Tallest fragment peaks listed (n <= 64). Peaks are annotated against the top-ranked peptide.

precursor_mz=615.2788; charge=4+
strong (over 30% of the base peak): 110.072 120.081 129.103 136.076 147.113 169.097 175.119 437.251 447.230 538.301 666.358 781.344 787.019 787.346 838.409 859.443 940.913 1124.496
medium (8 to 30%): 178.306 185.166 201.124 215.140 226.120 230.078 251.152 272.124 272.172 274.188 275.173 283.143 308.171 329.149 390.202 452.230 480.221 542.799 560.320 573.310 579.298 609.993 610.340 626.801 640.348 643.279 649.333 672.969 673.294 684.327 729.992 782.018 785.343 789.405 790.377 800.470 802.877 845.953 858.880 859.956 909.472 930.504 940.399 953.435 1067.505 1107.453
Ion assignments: 110.072 immonium H | 120.081 immonium F | 129.103 a1 | 136.076 immonium Y | 175.119 y1 | 230.078 internal ND | 251.152 internal LH | 272.124 b2 | 274.188 y2 | 308.171 internal GLH | 329.149 b3 | 437.251 y3 | 538.301 y4 | 579.298 b5 | 626.801 y11 2+ | 649.333 y5-NH3 | 666.358 y5 | 672.969 y17 3+ | 785.343 y14 2+ | 838.409 y7 | 858.880 y15 2+ | 940.399 y16 2+ | 953.435 y8 | 1124.496 y10
Proposed sequence: (cam)-VDGLHYFSDDKGNDGDQTYVR, uncertain, 40%; alternatively VD(cam)GLHYFSDDKGNDGDQTYVR, outside chance, 30%
Observed mass: 2457.086 Da

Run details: Proteins were cut into peptides with trypsin. These are HCD spectra acquired on Orbitrap Fusion Lumos.